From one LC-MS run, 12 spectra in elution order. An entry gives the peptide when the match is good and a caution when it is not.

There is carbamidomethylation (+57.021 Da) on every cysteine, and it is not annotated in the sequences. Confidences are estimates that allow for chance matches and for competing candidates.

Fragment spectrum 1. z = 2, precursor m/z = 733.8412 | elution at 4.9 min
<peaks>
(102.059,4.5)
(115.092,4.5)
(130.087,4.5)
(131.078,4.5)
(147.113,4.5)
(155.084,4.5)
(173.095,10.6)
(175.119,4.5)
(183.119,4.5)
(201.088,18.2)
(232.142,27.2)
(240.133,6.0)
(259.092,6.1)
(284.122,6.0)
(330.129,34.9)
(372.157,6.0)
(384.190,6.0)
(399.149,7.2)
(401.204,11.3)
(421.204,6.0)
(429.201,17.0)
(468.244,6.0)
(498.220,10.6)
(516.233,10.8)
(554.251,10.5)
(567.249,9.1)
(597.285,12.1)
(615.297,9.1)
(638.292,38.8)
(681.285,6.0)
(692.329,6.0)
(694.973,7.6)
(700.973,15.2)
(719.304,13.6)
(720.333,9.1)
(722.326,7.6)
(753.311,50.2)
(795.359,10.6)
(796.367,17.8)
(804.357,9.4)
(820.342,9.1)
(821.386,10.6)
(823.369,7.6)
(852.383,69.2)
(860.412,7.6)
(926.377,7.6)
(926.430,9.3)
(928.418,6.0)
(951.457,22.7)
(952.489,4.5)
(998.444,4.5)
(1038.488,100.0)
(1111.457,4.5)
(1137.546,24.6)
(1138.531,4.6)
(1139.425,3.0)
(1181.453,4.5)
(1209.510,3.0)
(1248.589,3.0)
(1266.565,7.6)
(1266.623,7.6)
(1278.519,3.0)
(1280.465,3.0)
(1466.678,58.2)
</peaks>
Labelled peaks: y1+ (175.12); y2+ (232.14); y5+ (567.25); y6+ (638.29); y7+ (753.31); y8+ (852.38); y9+ (951.46); y10+ (1038.49); y11+ (1137.55); b2+ (201.09); b3+ (330.13); b4+ (429.20); b5+ (516.23); b6+ (615.30); y12-H2O+ (1248.59); b5-H2O+ (498.22); b6-H2O+ (597.29); a2+ (173.10); a4+ (401.20); prec+ (1466.68); internal EE (259.09)
Assignment: AEEVSVVDAYGDGR
Match probability: 0.99
Bond coverage: 10 of 13; Measured neutral mass: 1465.668 Da

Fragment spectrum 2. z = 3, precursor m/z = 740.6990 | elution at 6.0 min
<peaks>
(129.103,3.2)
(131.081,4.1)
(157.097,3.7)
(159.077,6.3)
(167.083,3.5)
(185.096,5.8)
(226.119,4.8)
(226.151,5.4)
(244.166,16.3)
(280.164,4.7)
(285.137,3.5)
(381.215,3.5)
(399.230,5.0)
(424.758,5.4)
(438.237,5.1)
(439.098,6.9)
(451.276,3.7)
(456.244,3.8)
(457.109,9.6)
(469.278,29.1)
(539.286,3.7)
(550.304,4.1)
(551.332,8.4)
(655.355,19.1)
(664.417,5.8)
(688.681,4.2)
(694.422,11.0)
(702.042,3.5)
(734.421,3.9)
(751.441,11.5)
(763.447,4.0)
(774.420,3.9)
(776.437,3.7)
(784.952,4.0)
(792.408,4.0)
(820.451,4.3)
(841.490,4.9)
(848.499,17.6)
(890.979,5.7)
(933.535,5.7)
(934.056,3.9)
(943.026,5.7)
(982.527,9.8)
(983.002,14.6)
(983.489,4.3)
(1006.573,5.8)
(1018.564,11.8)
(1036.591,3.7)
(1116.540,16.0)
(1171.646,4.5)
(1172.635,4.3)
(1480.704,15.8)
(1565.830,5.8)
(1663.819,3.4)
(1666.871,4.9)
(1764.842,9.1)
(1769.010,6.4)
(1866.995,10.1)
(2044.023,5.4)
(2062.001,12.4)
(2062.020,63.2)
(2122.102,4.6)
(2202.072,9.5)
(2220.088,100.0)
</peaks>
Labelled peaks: y2+ (244.17); y4+ (469.28); y6+ (694.42); y10+ (1116.54); y14+ (1663.82); y15+ (1764.84); y17++ (983.00); y18+ (2062.02); b2+ (159.08); b5+ (456.24); y1-H2O+ (129.10); y7-H3PO4+ (763.45); y10-H3PO4+ (1018.56); y14-H3PO4+ (1565.83); y15-H3PO4+ (1666.87); y17-H3PO4+ (1867.00); y18-H2O+ (2044.02); y18-H3PO4++ (982.53); b5-H2O+ (438.24); b6-H2O+ (539.29); b10-H3PO4+ (1006.57); a2+ (131.08); prec+ (2220.09); internal PQ (226.12)
Assignment: GTPSLTPRLT[Phospho]PTGS[Phospho]PKPQPK
Match probability: 0.45
Lower-ranked matches: GTPSLT[Phospho]PRLTPTGS[Phospho]PKPQPK (prob. 0.35)
Localization is not certain.
Measured neutral mass: 2219.075 Da

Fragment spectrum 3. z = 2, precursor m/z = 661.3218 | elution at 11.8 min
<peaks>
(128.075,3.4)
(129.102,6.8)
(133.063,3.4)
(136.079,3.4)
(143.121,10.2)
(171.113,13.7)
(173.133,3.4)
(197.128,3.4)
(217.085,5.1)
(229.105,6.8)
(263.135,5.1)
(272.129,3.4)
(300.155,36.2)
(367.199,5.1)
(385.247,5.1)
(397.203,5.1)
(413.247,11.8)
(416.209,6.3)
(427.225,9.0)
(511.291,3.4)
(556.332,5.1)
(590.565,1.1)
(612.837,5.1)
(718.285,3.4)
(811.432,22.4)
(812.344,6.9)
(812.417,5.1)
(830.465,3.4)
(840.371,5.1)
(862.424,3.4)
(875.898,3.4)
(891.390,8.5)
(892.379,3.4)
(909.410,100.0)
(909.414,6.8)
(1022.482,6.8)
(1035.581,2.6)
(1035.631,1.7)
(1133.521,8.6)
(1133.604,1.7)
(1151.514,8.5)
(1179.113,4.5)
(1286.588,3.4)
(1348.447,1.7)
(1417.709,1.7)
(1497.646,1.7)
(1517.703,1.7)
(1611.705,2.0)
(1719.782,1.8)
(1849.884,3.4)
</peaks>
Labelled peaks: y7+ (812.34); y8+ (909.41); y9+ (1022.48); y10+ (1151.51); b2+ (171.11); b3+ (300.16); b4+ (413.25); y1-H2O+ (129.10); y4-H3PO4+ (427.23); y8-H3PO4+ (811.43); y8-H2O+ (891.39); y8-NH3+ (892.38); y10-H2O+ (1133.52); a4+ (385.25)
Assignment: AVEIPSSINS[Phospho]PK
Match probability: 0.85
Bond coverage: 4 of 11; Measured neutral mass: 1320.629 Da

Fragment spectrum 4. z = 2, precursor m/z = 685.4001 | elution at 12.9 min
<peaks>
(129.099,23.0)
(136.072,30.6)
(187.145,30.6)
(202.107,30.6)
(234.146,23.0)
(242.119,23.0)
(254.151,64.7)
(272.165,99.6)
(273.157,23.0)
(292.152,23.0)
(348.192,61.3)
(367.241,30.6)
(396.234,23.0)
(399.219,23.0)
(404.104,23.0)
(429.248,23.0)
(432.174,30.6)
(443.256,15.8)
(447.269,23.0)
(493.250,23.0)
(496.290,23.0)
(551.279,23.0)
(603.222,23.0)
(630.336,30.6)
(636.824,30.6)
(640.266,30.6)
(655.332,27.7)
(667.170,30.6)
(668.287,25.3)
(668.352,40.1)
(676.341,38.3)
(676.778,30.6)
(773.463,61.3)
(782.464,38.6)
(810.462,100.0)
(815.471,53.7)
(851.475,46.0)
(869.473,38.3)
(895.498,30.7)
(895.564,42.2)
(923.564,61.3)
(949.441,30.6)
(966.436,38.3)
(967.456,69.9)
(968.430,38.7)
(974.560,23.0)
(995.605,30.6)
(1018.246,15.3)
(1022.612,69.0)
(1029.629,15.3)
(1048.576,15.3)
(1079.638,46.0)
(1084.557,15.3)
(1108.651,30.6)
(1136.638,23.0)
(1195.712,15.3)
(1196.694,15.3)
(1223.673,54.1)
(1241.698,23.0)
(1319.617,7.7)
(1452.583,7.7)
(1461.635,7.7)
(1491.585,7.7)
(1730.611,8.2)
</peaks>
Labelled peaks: y2+ (234.15); y4+ (348.19); y10+ (974.56); b4+ (396.23); b8+ (810.46); b9+ (923.56); b10+ (1022.61); b11+ (1079.64); b12+ (1136.64); b13+ (1223.67); y3-H2O+ (273.16); y5-H2O+ (429.25); a8+ (782.46)
Assignment: APARPFVAIVGGSK
Match probability: 0.99
Bond coverage: 7 of 13; Measured neutral mass: 1368.786 Da

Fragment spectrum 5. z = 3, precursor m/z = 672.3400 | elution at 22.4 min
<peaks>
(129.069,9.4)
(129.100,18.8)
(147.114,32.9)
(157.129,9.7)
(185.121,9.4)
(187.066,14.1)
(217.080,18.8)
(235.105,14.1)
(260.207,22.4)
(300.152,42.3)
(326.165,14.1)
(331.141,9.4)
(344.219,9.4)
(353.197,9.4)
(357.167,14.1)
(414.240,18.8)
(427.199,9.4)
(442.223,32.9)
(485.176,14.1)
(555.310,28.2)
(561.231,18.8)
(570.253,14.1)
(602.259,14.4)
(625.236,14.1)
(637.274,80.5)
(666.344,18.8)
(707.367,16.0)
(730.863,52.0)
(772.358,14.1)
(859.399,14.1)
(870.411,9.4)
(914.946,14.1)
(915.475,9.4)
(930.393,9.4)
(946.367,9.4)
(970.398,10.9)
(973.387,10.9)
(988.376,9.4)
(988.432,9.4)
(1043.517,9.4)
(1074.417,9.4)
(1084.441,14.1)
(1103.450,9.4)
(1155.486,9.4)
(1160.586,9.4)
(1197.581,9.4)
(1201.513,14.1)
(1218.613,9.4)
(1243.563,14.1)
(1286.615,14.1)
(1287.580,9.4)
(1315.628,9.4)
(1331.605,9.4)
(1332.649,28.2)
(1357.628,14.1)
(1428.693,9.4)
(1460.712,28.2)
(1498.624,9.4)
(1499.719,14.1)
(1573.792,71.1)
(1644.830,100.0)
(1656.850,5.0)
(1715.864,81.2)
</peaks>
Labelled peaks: y1+ (147.11); y10+ (1160.59); y12++ (666.34); y13+ (1460.71); y13++ (730.86); y14+ (1573.79); y15+ (1644.83); y16+ (1715.86); b3+ (300.15); b5+ (442.22); b6+ (555.31); a5+ (414.24)
Assignment: GEIAAIENGEASREDNVLK
Match probability: 0.90
Bond coverage: 7 of 18; Measured neutral mass: 2013.998 Da

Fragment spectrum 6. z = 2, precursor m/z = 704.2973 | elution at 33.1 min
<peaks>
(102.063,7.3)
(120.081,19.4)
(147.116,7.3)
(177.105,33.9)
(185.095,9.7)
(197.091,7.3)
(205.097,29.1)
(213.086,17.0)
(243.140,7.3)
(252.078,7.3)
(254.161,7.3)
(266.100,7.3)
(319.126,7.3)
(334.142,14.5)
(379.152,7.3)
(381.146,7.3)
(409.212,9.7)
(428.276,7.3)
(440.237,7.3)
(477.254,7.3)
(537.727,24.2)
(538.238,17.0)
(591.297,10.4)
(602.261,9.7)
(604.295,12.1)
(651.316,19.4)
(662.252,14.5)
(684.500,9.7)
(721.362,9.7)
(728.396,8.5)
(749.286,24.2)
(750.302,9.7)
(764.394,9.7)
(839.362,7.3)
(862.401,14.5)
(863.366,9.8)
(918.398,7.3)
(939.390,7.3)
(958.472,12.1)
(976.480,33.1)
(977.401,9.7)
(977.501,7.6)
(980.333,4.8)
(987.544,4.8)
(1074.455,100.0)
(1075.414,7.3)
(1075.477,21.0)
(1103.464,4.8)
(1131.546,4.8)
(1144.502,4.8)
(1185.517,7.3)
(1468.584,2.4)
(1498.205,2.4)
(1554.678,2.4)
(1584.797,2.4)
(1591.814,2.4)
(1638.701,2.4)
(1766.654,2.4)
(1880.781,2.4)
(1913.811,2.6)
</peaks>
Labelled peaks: y5+ (662.25); y6+ (749.29); y8+ (977.40); y9+ (1074.46); y9++ (537.73); y10++ (602.26); b2+ (205.10); b3+ (334.14); y4-H3PO4+ (477.25); y6-H3PO4+ (651.32); y7-H3PO4+ (764.39); y9-H3PO4+ (976.48); a2+ (177.11); internal PD (213.09); imm(F) (120.08)
Assignment: GFEPDISSNS[Phospho]FK
Match probability: 0.85
Lower-ranked matches: GFEPDISS[Phospho]NSFK (prob. 0.10)
Localization is not certain.
Bond coverage: 5 of 11; Measured neutral mass: 1406.580 Da

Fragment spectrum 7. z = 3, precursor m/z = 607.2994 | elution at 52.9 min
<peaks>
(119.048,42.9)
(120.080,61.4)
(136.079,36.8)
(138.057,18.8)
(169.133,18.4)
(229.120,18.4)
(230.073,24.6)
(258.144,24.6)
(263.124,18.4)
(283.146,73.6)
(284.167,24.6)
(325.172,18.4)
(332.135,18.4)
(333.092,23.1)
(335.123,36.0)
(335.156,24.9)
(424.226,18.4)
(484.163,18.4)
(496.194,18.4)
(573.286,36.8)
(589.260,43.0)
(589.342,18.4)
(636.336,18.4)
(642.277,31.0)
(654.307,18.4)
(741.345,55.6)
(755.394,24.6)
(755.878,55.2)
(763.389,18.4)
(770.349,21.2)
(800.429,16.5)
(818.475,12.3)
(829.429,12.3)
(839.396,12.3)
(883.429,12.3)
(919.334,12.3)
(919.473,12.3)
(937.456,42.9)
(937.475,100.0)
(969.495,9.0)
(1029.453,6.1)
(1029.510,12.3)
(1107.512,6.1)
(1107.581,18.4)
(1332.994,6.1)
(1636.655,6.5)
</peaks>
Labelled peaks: y2+ (284.17); y5+ (642.28); y6+ (741.35); y8+ (937.48); y10+ (1107.58); y14++ (755.39); b7+ (770.35); b8+ (883.43); y8-H2O+ (919.47); a2+ (283.15); internal ISG (258.14); internal PVVDNE (654.31); imm(F) (120.08)
Assignment: YFSDISGLPVVDNEHK
Match probability: 0.90
Bond coverage: 7 of 15; Measured neutral mass: 1818.876 Da

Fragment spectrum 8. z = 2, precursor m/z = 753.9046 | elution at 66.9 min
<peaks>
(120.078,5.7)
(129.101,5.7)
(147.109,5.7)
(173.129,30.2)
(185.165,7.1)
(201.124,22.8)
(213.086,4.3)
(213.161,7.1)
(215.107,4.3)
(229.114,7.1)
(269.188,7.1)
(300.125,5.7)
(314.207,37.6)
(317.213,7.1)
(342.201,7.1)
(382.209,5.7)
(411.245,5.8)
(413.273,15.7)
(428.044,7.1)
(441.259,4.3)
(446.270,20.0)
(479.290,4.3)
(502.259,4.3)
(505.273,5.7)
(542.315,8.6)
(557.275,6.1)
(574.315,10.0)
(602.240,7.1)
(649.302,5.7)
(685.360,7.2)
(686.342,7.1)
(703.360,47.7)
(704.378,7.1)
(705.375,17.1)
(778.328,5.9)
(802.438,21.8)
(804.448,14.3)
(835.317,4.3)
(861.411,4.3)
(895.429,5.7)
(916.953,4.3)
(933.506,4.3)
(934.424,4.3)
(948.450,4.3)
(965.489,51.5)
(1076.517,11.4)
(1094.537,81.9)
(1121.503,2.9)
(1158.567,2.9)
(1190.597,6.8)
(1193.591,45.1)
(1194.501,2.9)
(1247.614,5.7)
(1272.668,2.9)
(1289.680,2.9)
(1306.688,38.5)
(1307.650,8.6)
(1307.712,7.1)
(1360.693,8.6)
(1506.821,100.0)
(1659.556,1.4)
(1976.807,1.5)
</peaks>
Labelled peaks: y3+ (317.21); y5+ (574.32); y6+ (703.36); y7+ (802.44); y8+ (965.49); y9+ (1094.54); y10+ (1193.59); y11+ (1306.69); b2+ (201.12); b3+ (314.21); b4+ (413.27); b5+ (542.32); b6+ (705.38); b7+ (804.45); b8+ (933.51); b10+ (1190.60); b11+ (1247.61); b12+ (1360.69); y1-H2O+ (129.10); y6-H2O+ (685.36); y6-NH3+ (686.34); y8-NH3+ (948.45); y9-H2O+ (1076.52); y11-NH3+ (1289.68); a2+ (173.13); internal VL-CO (185.17); internal VL (213.16); internal LVE (342.20)
Assignment: TVLVEYVEQEGIK
Match probability: 0.99
Bond coverage: 10 of 12; Measured neutral mass: 1505.795 Da

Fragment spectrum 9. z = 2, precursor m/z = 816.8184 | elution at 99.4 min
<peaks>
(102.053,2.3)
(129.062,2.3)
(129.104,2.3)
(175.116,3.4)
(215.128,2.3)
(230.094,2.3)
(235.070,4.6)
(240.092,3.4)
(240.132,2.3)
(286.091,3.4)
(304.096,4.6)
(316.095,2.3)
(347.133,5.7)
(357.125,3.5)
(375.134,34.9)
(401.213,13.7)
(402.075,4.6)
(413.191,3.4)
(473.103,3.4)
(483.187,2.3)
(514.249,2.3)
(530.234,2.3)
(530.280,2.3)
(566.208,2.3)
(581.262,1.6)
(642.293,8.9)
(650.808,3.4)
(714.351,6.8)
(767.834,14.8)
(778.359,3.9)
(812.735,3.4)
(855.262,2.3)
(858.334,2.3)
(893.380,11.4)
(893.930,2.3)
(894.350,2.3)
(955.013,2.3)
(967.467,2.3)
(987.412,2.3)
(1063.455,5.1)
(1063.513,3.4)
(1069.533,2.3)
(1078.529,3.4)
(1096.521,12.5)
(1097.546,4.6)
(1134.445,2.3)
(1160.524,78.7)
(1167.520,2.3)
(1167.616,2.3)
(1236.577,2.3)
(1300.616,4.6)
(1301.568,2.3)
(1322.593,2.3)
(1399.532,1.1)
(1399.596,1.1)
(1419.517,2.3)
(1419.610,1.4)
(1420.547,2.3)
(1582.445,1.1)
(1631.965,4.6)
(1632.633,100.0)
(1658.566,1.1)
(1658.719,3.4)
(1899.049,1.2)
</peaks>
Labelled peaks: y1+ (175.12); y3+ (401.21); y7+ (893.38); y9+ (1063.46); y10+ (1160.52); b3+ (402.08); b4+ (473.10); y10-CH4SO+ (1096.52); y12-H3PO4++ (650.81); b3-H3PO4+ (304.10); b4-H3PO4+ (375.13); b7-H3PO4+ (642.29); b11-H3PO4+ (1134.45); prec-H3PO4++ (767.83); prec+ (1632.63); imm(E) (102.05)
Assignment: SM[Oxidation]S[Phospho]APGLDTM[Oxidation]EPER
Match probability: 0.60
Lower-ranked matches: S[Phospho]M[Oxidation]SAPGLDTM[Oxidation]EPER (prob. 0.40)
Localization is not certain.
Measured neutral mass: 1631.622 Da

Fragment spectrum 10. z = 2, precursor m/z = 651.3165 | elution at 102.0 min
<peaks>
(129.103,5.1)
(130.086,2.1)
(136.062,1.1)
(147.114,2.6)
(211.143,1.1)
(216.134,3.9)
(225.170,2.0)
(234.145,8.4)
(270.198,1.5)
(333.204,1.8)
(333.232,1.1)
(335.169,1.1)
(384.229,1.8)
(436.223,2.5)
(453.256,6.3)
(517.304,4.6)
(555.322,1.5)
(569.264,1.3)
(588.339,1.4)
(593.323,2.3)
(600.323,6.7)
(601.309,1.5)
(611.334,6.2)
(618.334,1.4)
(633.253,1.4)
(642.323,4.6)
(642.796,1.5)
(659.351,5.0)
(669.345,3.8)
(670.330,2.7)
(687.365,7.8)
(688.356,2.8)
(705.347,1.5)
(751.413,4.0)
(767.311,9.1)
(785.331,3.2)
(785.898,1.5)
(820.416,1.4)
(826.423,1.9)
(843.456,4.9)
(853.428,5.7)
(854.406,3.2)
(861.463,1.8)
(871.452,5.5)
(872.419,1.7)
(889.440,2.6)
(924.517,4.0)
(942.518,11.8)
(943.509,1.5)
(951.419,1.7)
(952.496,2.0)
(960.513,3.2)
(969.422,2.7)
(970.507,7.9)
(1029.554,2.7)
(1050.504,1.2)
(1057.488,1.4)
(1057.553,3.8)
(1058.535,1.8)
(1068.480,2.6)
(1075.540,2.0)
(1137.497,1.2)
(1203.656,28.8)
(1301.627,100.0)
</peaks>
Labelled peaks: y1+ (147.11); y2+ (234.15); y5+ (517.30); b2+ (270.20); b3+ (384.23); b5+ (618.33); b6+ (785.33); b8+ (969.42); b9+ (1068.48); y1-H2O+ (129.10); y1-NH3+ (130.09); y2-H2O+ (216.13); y8-H3PO4+ (820.42); b4-H2O+ (453.26); b5-H2O+ (600.32); b5-NH3+ (601.31); b6-H3PO4+ (687.37); b6-H2O+ (767.31); b8-H3PO4+ (871.45); b8-H2O+ (951.42); b8-H3PO4++ (436.22); b9-H3PO4+ (970.51); b10-H3PO4+ (1057.55); b10-H2O+ (1137.50); b10-H2O++ (569.26); prec-H2O++ (642.32); prec-NH3++ (642.80); prec+ (1301.63)
Assignment: RLNSFS[Phospho]PSVSK
Match probability: 0.85
Lower-ranked matches: RLNS[Phospho]FSPSVSK (prob. 0.15)
Localization is not certain.
Bond coverage: 7 of 10; Measured neutral mass: 1300.618 Da

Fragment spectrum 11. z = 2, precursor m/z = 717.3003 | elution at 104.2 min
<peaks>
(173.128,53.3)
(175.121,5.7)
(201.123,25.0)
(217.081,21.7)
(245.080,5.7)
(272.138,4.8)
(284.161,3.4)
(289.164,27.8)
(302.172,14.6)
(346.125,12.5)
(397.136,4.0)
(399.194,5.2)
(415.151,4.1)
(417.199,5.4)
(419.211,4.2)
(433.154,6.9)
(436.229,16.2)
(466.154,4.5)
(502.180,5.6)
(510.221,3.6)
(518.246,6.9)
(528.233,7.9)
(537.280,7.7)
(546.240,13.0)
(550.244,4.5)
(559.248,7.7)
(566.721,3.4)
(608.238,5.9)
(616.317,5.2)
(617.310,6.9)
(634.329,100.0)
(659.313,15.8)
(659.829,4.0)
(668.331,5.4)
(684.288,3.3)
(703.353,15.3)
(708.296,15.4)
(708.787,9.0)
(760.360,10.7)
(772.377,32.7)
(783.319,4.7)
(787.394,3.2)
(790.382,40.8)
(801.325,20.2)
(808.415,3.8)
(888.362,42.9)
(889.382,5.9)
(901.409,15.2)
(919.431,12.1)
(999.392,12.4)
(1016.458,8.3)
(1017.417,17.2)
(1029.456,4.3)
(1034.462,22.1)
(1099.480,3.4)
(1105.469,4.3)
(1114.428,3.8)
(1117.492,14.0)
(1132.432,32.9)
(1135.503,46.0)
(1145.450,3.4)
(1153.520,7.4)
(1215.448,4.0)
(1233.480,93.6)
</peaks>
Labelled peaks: y1+ (175.12); y2+ (289.16); y3+ (436.23); y4+ (537.28); y5+ (634.33); y6+ (801.33); y7+ (888.36); y8+ (1017.42); y9+ (1132.43); y9++ (566.72); y10+ (1233.48); b2+ (201.12); b3+ (302.17); b4+ (417.20); b5+ (546.24); b10+ (1145.45); y2-NH3+ (272.14); y3-NH3+ (419.21); y5-H2O+ (616.32); y5-NH3+ (617.31); y6-H3PO4+ (703.35); y6-H2O+ (783.32); y7-H3PO4+ (790.38); y8-H3PO4+ (919.43); y8-H2O+ (999.39); y9-H3PO4+ (1034.46); y9-H2O+ (1114.43); y10-H3PO4+ (1135.50); y10-H2O+ (1215.45); y10-H2O++ (608.24); b3-H2O+ (284.16); b4-H2O+ (399.19); b5-H2O+ (528.23); a2+ (173.13); a5+ (518.25); prec-H2O++ (708.30); prec-NH3++ (708.79); internal TD (217.08); internal DE (245.08); internal TDE (346.13)
Assignment: SITDESS[Phospho]PTFNR
Match probability: 0.99
Bond coverage: 10 of 11; Measured neutral mass: 1432.586 Da

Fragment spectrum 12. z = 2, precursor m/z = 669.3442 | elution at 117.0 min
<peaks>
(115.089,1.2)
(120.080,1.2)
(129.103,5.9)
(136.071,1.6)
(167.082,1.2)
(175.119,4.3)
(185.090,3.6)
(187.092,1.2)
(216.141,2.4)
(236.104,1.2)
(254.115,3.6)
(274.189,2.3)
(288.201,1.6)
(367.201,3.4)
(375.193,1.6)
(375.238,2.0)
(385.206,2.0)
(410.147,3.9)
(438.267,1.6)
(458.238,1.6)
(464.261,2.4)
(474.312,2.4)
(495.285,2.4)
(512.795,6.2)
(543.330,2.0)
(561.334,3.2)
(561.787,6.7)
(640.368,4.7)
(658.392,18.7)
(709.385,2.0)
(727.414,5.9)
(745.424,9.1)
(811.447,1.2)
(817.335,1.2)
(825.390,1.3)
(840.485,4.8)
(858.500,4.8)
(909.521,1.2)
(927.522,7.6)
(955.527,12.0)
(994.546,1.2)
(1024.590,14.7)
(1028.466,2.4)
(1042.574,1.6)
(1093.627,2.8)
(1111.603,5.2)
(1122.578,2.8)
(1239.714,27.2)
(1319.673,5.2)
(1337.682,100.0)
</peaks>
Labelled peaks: y1+ (175.12); y2+ (288.20); y3+ (375.24); y4+ (474.31); y5+ (561.33); y6+ (658.39); y7+ (825.39); y10++ (561.79); y5-H2O+ (543.33); y6-H2O+ (640.37); y7-H3PO4+ (727.41); y8-H3PO4+ (840.49); y9-H3PO4+ (927.52); y9-H3PO4++ (464.26); y10-H3PO4+ (1024.59); y10-H3PO4++ (512.80); y11-H3PO4+ (1111.60); b5-H2O+ (495.29); prec+ (1337.68)
Assignment: KSPSIS[Phospho]PSVSLR
Match probability: 0.60
Lower-ranked matches: KSPS[Phospho]ISPSVSLR (prob. 0.40)
Localization is not certain.
Measured neutral mass: 1336.674 Da

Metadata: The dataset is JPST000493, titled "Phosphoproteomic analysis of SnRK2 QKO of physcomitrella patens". The study looks for phosphoproteins that act downstream of SnRK2 protein kinases in abscisic acid (ABA) signalling in the moss Physcomitrella patens. Phosphoproteomes of a SnRK2 quadruple knockout mutant were measured by label-free LC-MS/MS, presumably alongside wild type. Sample conditions: organism: Physcomitrella patens. Protein cleavage by trypsin. Instrument = TripleTOF 5600.